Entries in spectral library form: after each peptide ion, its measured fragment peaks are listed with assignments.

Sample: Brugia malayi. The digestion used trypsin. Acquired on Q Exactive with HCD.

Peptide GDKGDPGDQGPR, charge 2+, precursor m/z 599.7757
115.087; 39 / 127.050; 79 / 127.086; 39 <PG-CO internal>
129.102; 881 / 141.102; 44 / 147.112; 60
155.081; 49 <PG internal> / 158.092; 49 <y1-NH3> / 168.113; 46
175.118; 63 <y1> / 183.149; 56 / 209.092; 61
212.139; 75 / 226.118; 199 / 244.093; 39 <DQ internal>
255.144; 100 <y2-NH3> / 266.113; 61 / 270.107; 92 <GDP internal>
283.139; 111 <b3-H2O> / 284.123; 47 <b3-NH3> / 287.134; 46
301.150; 107 <b3> / 312.165; 63 <y3-NH3> / 329.192; 53 <y3>
340.160; 71 <b4-H2O> / 357.249; 78 / 358.171; 61 <b4>
398.165; 50 <PGDQ internal> / 439.240; 57 <y4-H2O> / 440.222; 75 <y4-NH3>
455.187; 51 <b5-H2O> / 457.250; 455 <y4> / 473.198; 276 <b5>
513.750; 81 <y10++> / 590.770; 43 <prec-H2O++> / 629.299; 43 <y6>
726.350; 999 <y7> / 742.298; 51 <b8> / 841.377; 43 <y8>
898.398; 151 <y9>
Certainty: confident, 99%